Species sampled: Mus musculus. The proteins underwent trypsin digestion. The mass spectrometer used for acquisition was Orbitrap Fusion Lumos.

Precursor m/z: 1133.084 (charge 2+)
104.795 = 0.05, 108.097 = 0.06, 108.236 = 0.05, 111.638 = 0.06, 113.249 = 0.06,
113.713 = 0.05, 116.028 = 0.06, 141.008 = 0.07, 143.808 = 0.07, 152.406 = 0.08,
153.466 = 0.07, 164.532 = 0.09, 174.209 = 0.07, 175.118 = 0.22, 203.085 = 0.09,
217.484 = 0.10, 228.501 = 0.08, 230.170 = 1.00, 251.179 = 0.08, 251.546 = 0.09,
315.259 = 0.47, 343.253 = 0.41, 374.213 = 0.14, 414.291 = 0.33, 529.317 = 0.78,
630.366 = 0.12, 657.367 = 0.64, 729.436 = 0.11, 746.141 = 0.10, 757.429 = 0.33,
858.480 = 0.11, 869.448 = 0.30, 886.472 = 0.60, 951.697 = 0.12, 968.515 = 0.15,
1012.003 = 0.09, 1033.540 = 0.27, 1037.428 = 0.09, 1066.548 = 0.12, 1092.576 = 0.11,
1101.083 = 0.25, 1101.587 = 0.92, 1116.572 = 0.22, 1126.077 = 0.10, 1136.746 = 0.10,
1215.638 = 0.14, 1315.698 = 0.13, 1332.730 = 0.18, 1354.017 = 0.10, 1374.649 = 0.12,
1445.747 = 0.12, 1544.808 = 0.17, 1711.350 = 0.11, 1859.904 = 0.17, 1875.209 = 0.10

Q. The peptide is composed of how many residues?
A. 18 residues long.

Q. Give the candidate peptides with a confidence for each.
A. (+229.16)-IADEVEFTVVPDM(+15.99)LSAQR, 0.95

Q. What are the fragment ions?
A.
m/z 175.12: y1+
m/z 230.17: cleaved tag
m/z 315.26: a1+
m/z 343.25: b1+
m/z 374.21: y3+
m/z 414.29: b2+
m/z 529.32: b3+
m/z 657.37: y6-CH4SO+
m/z 729.44: a5+
m/z 757.43: b5+
m/z 858.48: a6+
m/z 869.45: y8-CH4SO+
m/z 886.47: b6+
m/z 968.52: y9-CH4SO+
m/z 1033.54: b7+
m/z 1101.08: prec-CH4SO++
m/z 1116.57: b8-H2O+
m/z 1215.64: b9-H2O+
m/z 1315.70: y12-CH4SO+
m/z 1332.73: b10+
m/z 1544.81: b12+